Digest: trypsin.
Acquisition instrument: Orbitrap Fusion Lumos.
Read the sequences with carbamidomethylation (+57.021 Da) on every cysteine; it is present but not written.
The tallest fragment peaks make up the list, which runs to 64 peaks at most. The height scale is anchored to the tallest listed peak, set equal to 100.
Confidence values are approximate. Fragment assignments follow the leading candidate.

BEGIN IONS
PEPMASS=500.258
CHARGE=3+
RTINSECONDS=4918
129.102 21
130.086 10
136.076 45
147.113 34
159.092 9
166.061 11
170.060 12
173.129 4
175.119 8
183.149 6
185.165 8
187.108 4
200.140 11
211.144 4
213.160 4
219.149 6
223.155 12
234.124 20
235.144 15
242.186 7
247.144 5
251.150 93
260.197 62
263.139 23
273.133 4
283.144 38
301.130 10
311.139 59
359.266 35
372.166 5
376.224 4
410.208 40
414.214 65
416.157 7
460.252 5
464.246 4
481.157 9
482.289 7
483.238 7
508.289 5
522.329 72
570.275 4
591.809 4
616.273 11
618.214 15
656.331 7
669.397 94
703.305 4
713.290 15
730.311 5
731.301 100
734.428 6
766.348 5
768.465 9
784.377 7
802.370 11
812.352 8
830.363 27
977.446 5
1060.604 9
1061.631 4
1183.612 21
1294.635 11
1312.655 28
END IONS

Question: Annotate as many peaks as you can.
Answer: 129.102 (y1-H2O+), 130.086 (y1-NH3+), 136.076 (Y immonium), 147.113 (y1+), 185.165 (internal-VL-CO), 213.160 (internal-VL), 219.149 (internal-VF-CO), 223.155 (a2+), 235.144 (internal-YV-CO), 242.186 (y2-H2O+), 247.144 (internal-VF), 251.150 (b2+), 260.197 (y2+), 263.139 (internal-YV), 273.133 (internal-HY-CO), 283.144 (internal-FY-CO), 301.130 (internal-HY), 311.139 (internal-FY), 359.266 (y3+), 376.224 (y6-NH3++), 410.208 (internal-VFY), 414.214 (b3+), 481.157 (internal-YSN(+0.98)D), 483.238 (b4-H2O+), 522.329 (y4+), 616.273 (b5+), 669.397 (y5+), 703.305 (a6+), 713.290 (b6-H2O+), 731.301 (b6+), 768.465 (y6+), 802.370 (a7+), 812.352 (b7-H2O+), 830.363 (b7+), 977.446 (b8+)

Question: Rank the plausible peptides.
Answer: LHYSN(+0.98)DVFYVLK
Chance of being right: 99%
Other candidates: none in contention